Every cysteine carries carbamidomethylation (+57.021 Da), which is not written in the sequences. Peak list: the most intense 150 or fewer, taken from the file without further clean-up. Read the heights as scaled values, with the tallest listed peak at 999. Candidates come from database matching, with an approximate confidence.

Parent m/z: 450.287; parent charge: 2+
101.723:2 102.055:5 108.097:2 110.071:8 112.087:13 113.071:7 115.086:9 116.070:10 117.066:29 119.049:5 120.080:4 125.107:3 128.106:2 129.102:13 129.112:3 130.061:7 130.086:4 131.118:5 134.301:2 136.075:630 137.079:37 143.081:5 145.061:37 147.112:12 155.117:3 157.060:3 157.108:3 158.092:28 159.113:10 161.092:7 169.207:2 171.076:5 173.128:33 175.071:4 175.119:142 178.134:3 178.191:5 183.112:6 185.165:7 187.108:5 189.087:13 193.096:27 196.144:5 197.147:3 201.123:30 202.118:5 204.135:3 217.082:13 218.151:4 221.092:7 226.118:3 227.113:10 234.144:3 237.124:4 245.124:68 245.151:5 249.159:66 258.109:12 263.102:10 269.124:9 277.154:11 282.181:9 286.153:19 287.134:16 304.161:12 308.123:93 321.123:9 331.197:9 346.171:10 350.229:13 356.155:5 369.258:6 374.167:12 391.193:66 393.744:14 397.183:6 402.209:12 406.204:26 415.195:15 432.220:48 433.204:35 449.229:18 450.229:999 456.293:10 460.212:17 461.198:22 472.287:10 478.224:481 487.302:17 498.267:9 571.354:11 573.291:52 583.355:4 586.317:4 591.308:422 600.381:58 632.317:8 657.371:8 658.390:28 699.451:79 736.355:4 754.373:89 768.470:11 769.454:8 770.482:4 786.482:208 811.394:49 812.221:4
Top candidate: ISVIRPSK [0.99]
Chemical formula: C40H74N12O11
Monoisotopic mass: 898.5600 Da
Matched intensity: 12%
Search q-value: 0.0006
Neutral mass: 898.559 Da
Peak assignments: 112.087 -> imm(R-NH3); 129.102 -> y1-H2O; 129.112 -> imm(R); 130.086 -> y1-NH3; 147.112 -> y1; 173.128 -> a2; 183.112 -> b2-H2O; 201.123 -> b2; 234.144 -> y2; 282.181 -> b3-H2O; 331.197 -> y3; 350.229 -> y6^2+; 393.744 -> y7^2+; 487.302 -> y4; 583.355 -> y5-NH3; 600.381 -> y5; 699.451 -> y6; 768.470 -> y7-H2O; 769.454 -> y7-NH3; 786.482 -> y7
Likely also present: SGYLSSER/2 at m/z 449.72, with 145.061 -> b2; 175.119 -> y1; 304.161 -> y2; 308.123 -> b3; 391.193 -> y3; 478.224 -> y4; 591.308 -> y5; 754.373 -> y6; 811.394 -> y7

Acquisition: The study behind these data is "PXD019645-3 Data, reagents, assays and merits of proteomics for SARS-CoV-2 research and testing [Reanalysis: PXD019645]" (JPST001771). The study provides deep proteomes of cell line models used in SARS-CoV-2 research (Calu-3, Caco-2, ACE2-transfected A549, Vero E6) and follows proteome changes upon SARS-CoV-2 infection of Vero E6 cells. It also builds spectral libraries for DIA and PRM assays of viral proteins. Recorded for this sample: material: cells. Proteolysis: trypsin. Tandem mass spectra were obtained on Orbitrap Fusion Lumos.